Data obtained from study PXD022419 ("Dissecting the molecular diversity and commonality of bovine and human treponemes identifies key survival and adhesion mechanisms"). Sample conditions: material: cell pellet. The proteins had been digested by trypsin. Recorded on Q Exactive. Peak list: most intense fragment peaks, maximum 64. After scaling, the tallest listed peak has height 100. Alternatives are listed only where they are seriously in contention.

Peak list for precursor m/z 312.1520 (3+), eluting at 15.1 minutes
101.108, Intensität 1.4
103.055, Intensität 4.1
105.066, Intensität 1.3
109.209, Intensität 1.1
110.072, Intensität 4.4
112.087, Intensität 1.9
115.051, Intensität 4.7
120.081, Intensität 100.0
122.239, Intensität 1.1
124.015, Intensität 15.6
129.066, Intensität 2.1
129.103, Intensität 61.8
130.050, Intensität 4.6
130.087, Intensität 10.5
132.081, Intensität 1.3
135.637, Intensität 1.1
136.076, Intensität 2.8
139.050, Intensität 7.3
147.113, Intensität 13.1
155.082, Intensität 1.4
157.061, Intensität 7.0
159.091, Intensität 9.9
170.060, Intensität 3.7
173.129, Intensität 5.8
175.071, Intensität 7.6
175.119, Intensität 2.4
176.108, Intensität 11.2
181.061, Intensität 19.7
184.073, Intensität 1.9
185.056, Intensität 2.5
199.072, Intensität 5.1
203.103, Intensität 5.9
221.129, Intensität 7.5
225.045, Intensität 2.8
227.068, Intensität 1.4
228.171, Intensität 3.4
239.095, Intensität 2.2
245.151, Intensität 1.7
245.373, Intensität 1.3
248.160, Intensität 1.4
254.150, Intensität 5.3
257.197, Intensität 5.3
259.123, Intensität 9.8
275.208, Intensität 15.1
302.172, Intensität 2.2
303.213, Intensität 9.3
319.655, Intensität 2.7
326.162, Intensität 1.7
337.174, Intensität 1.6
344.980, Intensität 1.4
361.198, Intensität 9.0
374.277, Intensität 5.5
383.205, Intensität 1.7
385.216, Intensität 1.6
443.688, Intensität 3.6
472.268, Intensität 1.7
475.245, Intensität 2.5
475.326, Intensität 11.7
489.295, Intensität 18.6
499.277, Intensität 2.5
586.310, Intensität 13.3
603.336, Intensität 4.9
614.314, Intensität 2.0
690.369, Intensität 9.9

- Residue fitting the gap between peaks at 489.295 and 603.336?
  The residue matching the gap of 114.041 is asparagine (N), residue mass 114.043.

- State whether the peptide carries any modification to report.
  Modifications to report: none.

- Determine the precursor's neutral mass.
  (m/z − 1.00728) × 3 = 933.434 Da.

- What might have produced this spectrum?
  EDSNWRK - 0.99

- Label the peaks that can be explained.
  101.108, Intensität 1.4 [imm. K]
103.055, Intensität 4.1 [?]
105.066, Intensität 1.3 [?]
109.209, Intensität 1.1 [?]
110.072, Intensität 4.4 [?]
112.087, Intensität 1.9 [imm. R-NH3]
115.051, Intensität 4.7 [?]
120.081, Intensität 100.0 [?]
122.239, Intensität 1.1 [?]
124.015, Intensität 15.6 [?]
129.066, Intensität 2.1 [?]
129.103, Intensität 61.8 [y1-H2O]
130.050, Intensität 4.6 [?]
130.087, Intensität 10.5 [y1-NH3]
132.081, Intensität 1.3 [?]
135.637, Intensität 1.1 [?]
136.076, Intensität 2.8 [?]
139.050, Intensität 7.3 [?]
147.113, Intensität 13.1 [y1]
155.082, Intensität 1.4 [?]
157.061, Intensität 7.0 [?]
159.091, Intensität 9.9 [imm. W]
170.060, Intensität 3.7 [?]
173.129, Intensität 5.8 [?]
175.071, Intensität 7.6 [?]
175.119, Intensität 2.4 [?]
176.108, Intensität 11.2 [?]
181.061, Intensität 19.7 [?]
184.073, Intensität 1.9 [?]
185.056, Intensität 2.5 [?]
199.072, Intensität 5.1 [?]
203.103, Intensität 5.9 [?]
221.129, Intensität 7.5 [?]
225.045, Intensität 2.8 [?]
227.068, Intensität 1.4 [b2-H2O]
228.171, Intensität 3.4 [?]
239.095, Intensität 2.2 [?]
245.151, Intensität 1.7 [y3 2+]
245.373, Intensität 1.3 [?]
248.160, Intensität 1.4 [?]
254.150, Intensität 5.3 [?]
257.197, Intensität 5.3 [?]
259.123, Intensität 9.8 [?]
275.208, Intensität 15.1 [?]
302.172, Intensität 2.2 [y4 2+]
303.213, Intensität 9.3 [y2]
319.655, Intensität 2.7 [?]
326.162, Intensität 1.7 [?]
337.174, Intensität 1.6 [y5-NH3 2+]
344.980, Intensität 1.4 [?]
361.198, Intensität 9.0 [?]
374.277, Intensität 5.5 [?]
383.205, Intensität 1.7 [?]
385.216, Intensität 1.6 [?]
443.688, Intensität 3.6 [?]
472.268, Intensität 1.7 [y3-NH3]
475.245, Intensität 2.5 [?]
475.326, Intensität 11.7 [?]
489.295, Intensität 18.6 [y3]
499.277, Intensität 2.5 [?]
586.310, Intensität 13.3 [y4-NH3]
603.336, Intensität 4.9 [y4]
614.314, Intensität 2.0 [?]
690.369, Intensität 9.9 [y5]

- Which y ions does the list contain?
  y1, y2, y3, y4 and y5.

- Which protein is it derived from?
  Transketolase (tkt, A0A0B7GWP7, Treponema phagedenis), residues 530 to 536.